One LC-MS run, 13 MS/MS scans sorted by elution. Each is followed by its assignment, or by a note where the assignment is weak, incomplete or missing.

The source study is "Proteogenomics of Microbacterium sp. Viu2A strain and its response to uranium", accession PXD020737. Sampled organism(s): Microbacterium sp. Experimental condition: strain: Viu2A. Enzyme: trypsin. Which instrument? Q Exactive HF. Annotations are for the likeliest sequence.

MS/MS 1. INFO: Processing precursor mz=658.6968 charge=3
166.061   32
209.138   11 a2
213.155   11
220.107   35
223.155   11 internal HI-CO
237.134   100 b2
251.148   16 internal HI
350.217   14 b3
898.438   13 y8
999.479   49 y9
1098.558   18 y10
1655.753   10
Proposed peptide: VHITSPIKVTGEHEATVR
Chance of being right: 0.90
Not ruled out: nothing close
Error: -0.4 ppm
Explained intensity: 73%
Observed mass: 1973.069 Da
Stretches of unproven order: V1-H2, T4-K8, G11-R18

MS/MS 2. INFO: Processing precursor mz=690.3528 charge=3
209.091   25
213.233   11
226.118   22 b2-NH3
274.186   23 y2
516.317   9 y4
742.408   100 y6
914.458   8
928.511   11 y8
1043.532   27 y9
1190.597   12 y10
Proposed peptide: NKNAISNHFDSVPELEVR
Chance of being right: 0.90
Not ruled out: nothing close
Error: +1.4 ppm
Explained intensity: 82%
Observed mass: 2068.037 Da
Stretches of unproven order: N1-H8, S11-V12, P13-E14, L15-E16, V17-R18

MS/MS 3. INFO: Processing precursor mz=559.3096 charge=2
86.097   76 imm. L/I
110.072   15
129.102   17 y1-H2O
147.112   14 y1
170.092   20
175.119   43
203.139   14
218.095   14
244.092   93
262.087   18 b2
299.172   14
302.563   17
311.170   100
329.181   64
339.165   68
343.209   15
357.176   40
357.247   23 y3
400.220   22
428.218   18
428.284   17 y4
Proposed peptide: NM(ox)VMVVAPLK
Chance of being right: 0.55
Not ruled out: NMVM(ox)VVAPLK, 0.35
The site of the modification is ambiguous.
Observed mass: 1116.605 Da

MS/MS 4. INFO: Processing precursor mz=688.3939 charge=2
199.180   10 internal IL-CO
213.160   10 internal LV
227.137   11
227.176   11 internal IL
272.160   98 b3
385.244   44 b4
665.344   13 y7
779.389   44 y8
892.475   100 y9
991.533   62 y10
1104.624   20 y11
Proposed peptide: SAILVINSGSSSLK
Chance of being right: 0.90
Not ruled out: nothing close
Error: +1.0 ppm
Explained intensity: 97%
Observed mass: 1374.773 Da
Stretches of unproven order: S1-I3, S8-K14

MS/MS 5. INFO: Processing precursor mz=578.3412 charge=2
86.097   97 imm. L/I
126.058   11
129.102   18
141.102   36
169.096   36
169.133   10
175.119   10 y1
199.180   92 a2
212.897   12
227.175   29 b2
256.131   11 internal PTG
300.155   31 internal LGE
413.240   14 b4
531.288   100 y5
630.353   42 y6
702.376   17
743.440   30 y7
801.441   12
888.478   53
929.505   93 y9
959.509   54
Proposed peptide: LLGELVPTGTR
Chance of being right: 0.99
Not ruled out: nothing close
Error: +1.7 ppm
Explained intensity: 68%
Observed mass: 1154.668 Da
Stretches of unproven order: G3-E4, P7-T10

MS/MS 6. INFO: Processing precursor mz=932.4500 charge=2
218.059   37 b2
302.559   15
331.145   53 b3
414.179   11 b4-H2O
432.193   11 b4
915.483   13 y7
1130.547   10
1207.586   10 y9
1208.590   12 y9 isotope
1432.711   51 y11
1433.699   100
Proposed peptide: C(cam)GLTPQYEQLEELQR
Chance of being right: 0.90
Not ruled out: nothing close
Error: +1.2 ppm
Explained intensity: 61%
Observed mass: 1862.885 Da
Stretches of unproven order: C1-G2, P5-Q6, Y7-E8, Q9-R15

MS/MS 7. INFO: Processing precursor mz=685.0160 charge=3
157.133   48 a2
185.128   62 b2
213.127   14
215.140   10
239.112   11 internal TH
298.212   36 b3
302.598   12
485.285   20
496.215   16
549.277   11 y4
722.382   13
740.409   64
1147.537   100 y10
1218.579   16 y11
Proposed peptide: LALLGETHAPGDTDLSWTR
Chance of being right: 0.90
Not ruled out: nothing close
Error: -0.7 ppm
Explained intensity: 65%
Observed mass: 2052.026 Da
Stretches of unproven order: L1-A2, L4-H8, P10-L15, S16-R19

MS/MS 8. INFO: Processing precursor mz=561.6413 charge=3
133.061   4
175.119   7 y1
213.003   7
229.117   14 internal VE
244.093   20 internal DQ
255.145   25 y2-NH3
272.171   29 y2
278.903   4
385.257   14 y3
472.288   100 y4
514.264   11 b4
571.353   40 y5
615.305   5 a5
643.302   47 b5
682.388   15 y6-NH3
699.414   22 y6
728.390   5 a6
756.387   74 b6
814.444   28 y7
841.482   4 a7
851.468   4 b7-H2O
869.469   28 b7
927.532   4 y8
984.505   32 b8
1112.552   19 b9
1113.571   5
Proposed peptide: ERVEELLDQVSLPR
Chance of being right: 0.99
Not ruled out: nothing close
Error: +1.3 ppm
Explained intensity: 97%
Observed mass: 1681.902 Da
Stretches of unproven order: E1-E4

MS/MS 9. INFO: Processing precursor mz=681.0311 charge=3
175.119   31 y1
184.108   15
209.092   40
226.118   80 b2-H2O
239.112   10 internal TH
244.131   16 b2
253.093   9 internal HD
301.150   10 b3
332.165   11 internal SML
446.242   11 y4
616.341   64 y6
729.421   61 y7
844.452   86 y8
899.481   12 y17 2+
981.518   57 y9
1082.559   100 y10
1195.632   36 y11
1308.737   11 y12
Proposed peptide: DKGTSMLLITHDLGLAAER
Chance of being right: 0.99
Not ruled out: nothing close
Error: +2.0 ppm
Explained intensity: 92%
Observed mass: 2040.071 Da
Stretches of unproven order: D1-K2, T4-L7, G14-L15, A16-E18

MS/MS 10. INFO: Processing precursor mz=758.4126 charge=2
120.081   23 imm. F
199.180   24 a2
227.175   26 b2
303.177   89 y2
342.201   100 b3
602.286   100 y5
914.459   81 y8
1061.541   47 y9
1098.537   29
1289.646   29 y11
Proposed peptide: LLDLFAQLPSDQR
Chance of being right: 0.99
Not ruled out: nothing close
Error: +0.9 ppm
Explained intensity: 95%
Observed mass: 1514.811 Da
Stretches of unproven order: A6-L8, P9-D11, Q12-R13

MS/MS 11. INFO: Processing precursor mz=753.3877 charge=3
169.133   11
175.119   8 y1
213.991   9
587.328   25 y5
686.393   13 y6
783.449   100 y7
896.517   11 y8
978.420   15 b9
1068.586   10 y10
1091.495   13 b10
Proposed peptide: FGFDIDPDALVGDLPVGVQQR
Chance of being right: 0.90
Not ruled out: nothing close
Error: +1.5 ppm
Explained intensity: 91%
Observed mass: 2257.141 Da
Stretches of unproven order: F1-A9, G12-D13, G17-Q20

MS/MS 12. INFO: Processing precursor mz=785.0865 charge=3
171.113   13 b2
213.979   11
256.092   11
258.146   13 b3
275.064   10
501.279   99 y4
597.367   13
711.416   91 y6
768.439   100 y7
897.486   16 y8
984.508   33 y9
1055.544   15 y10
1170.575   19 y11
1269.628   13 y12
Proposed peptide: GLSMVDGVVLLVDASEGPLPQTR
Chance of being right: 0.90
Not ruled out: nothing close
Error: +0.8 ppm
Explained intensity: 90%
Observed mass: 2352.238 Da
Stretches of unproven order: G1-L2, M4-L11, P18-L19, P20-R23

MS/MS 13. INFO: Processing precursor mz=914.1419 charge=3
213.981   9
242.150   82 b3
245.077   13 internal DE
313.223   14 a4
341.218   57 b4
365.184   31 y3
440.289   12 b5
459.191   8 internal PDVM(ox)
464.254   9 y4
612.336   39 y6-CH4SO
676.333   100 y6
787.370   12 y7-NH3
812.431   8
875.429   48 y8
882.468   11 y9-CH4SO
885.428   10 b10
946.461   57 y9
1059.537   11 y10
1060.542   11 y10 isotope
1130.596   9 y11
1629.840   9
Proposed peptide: GLAVVSDDGALIAAIDEALAAQPDVM(ox)AK
Chance of being right: 0.90
Not ruled out: nothing close
Error: +1.4 ppm
Explained intensity: 95%
Observed mass: 2739.404 Da
Stretches of unproven order: G1-A3, S6-A10, L11-E17, A21-Q22, P23-D24, M26-K28